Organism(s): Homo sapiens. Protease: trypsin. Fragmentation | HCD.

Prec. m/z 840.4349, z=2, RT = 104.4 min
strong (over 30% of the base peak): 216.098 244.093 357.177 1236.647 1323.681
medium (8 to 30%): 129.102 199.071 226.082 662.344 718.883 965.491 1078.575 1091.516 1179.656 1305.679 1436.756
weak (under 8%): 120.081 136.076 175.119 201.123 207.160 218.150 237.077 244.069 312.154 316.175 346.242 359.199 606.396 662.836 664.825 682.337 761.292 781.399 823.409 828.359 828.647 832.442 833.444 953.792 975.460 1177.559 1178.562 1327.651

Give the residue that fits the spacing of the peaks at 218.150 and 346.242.
Delta = 128.092; match: lysine (K) (residue mass 128.095).

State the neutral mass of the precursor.
1678.855 Da, where the mass equals 2 times (m/z − 1.00728).

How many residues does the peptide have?
15 residues long.

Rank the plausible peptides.
NEISGTLEDDFLKAK
Assignment confidence: near certain, 99%
Runners-up: -

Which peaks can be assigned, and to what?
120.081: Imm-F
129.102: y1-H2O
201.123: y2-NH3
216.098: a2
218.150: y2
226.082: b2-H2O
244.093: b2
346.242: y3
357.177: b3
606.396: y5
662.344: y12++
718.883: y13++
965.491: y8
1078.575: y9
1236.647: y11
1305.679: y12-H2O
1323.681: y12
1436.756: y13

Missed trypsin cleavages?
1, after K13.